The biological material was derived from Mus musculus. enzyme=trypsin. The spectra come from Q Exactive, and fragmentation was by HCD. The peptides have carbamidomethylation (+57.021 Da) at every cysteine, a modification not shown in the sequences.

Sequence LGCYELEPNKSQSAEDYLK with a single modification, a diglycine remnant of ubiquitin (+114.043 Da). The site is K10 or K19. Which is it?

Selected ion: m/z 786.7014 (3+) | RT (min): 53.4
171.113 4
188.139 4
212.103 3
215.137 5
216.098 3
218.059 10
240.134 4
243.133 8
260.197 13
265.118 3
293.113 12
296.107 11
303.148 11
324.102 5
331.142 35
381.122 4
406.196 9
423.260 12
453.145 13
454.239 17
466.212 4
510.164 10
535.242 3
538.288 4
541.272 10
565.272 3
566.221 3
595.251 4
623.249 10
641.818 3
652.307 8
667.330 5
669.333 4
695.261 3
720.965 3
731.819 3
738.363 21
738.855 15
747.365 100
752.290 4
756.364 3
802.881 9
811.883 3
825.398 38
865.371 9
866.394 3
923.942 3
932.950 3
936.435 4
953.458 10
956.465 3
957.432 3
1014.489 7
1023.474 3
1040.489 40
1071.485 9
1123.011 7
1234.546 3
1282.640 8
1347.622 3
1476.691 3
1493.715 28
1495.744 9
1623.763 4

Position of the modification: K10. Written out: LGCYELEPNK[GG]SQSAEDYLK. Evidence: y2+ at 260.197, y3+ at 423.260 and y7+ at 825.398. Fits K10. Does not fit K19.

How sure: very high, 99%
Fragment assignments: b2+ (171.11); int PN (212.10); int EL-CO (215.14); int SQ (216.10); int GC (218.06); int EL (243.13); y2+ (260.20); int YE-CO (265.12); int YE (293.11); int CY-CO (296.11); a3+ (303.15); int CY (324.10); b3+ (331.14); int GCY (381.12); int YEL (406.20); y3+ (423.26); int CYE (453.15); int PNK[GG] (454.24); int GCYE (510.16); int YELE (535.24); y4+ (538.29); int PNK[GG]S (541.27); a5+ (595.25); b5+ (623.25); y10++ (641.82); y5+ (667.33); int PNK[GG]SQ (669.33); y6+ (738.36); y12-NH3++ (738.86); y12++ (747.37); int PNK[GG]SQS (756.36); y13-H2O++ (802.88); y13++ (811.88); y7+ (825.40); b7+ (865.37); y15-H2O++ (923.94); y15++ (932.95); y8-NH3+ (936.44); y8+ (953.46); y16++ (1014.49); y9+ (1040.49); y18++ (1123.01); y10+ (1282.64); y12-NH3+ (1476.69); y12+ (1493.72)